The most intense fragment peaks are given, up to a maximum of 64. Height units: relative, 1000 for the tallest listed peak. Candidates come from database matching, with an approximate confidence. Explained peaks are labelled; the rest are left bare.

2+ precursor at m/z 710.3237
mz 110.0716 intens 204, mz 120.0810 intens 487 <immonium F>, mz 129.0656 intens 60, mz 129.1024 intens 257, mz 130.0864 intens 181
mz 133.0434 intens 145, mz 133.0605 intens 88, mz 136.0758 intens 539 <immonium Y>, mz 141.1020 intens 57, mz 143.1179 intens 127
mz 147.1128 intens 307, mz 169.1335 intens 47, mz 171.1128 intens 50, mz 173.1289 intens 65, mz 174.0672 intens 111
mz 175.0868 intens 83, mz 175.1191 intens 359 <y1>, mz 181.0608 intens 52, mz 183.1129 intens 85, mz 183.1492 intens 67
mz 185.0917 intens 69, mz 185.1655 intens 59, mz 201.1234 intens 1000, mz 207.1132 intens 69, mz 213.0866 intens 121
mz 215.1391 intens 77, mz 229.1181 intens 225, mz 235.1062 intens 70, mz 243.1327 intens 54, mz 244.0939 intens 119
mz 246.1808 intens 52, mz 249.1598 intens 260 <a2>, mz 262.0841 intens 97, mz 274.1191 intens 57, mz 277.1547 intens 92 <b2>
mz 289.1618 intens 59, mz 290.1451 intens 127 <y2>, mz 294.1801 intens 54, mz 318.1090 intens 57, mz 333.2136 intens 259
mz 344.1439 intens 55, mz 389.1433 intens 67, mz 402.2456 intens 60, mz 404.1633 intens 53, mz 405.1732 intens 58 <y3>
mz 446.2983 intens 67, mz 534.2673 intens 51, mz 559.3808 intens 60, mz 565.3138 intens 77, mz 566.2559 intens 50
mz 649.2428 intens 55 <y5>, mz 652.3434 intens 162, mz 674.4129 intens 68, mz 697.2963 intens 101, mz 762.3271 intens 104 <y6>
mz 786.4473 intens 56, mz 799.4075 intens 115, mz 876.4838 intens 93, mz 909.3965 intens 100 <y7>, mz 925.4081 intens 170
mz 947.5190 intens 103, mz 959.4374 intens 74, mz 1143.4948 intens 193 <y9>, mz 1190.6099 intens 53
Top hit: YLSFFLEDDDR 0.99
Mods: none; Elemental formula: C65H90N14O22; Precursor error: -1.8 ppm; Matched intensity: 28%; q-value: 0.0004; Stretches of unproven order: Y1-L2, S3-F4, E7-D8

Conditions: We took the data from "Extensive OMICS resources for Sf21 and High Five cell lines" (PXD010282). Species in the dataset: Spodoptera frugiperda and Trichoplusia ni. enzyme=trypsin. Fragment m/z values are singly charged equivalents where a charge could be assigned, and as recorded otherwise.